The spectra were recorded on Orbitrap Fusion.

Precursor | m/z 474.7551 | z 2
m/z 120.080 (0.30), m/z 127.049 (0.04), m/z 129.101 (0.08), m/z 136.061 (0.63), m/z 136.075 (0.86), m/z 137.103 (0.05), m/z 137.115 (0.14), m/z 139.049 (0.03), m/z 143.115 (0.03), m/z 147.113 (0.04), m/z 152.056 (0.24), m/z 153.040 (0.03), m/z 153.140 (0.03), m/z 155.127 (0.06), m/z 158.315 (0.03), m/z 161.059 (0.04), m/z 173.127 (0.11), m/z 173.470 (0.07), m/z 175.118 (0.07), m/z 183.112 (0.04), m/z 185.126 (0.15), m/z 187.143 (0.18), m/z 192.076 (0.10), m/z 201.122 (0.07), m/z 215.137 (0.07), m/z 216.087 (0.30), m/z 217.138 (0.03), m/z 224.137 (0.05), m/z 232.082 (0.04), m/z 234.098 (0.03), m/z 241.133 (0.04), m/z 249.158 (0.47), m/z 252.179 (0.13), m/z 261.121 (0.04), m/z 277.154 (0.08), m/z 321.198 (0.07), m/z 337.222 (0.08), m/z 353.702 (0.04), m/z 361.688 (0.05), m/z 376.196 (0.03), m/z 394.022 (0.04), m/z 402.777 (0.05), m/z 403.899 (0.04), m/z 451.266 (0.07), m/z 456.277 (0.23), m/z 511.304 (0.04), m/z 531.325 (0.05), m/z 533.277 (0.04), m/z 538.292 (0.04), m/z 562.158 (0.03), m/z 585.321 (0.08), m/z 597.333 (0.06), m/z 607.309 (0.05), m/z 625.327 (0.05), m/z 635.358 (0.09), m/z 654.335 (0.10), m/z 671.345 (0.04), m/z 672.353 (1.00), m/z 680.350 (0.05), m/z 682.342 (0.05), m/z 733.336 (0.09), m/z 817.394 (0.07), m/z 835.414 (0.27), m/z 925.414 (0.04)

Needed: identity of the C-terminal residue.
That is arginine (R).

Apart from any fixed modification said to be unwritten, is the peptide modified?
Yes, this peptide carries a heavy SILAC label on R8.

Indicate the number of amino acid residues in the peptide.
Its length is 8 residues.

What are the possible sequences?
LYSESLAR[Label:13C(6)15N(4)]
Certainty: almost certain, 99%

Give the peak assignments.
672.353 [y6], 136.075 [imm. Y], 249.158 [a2], 835.414 [y7], 456.277 [y4], 185.126 [y1], 173.127 [int SL-CO], 585.321 [y5], 277.154 [b2], 201.122 [int SL], 183.112 [int SL-H2O]

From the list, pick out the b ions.
b2.

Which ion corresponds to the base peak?
m/z 672.353: y6, the last 6 residues (SESLAR), charge 1+.

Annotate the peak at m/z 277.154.
The peak at m/z 277.154 comes from b2, that is, the first 2 residues (LY), charge 1+.

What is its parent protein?
Rab GDP dissociation inhibitor alpha (GDI1, P31150), residues 211 to 218 (not unique: other genes encoding it, 1).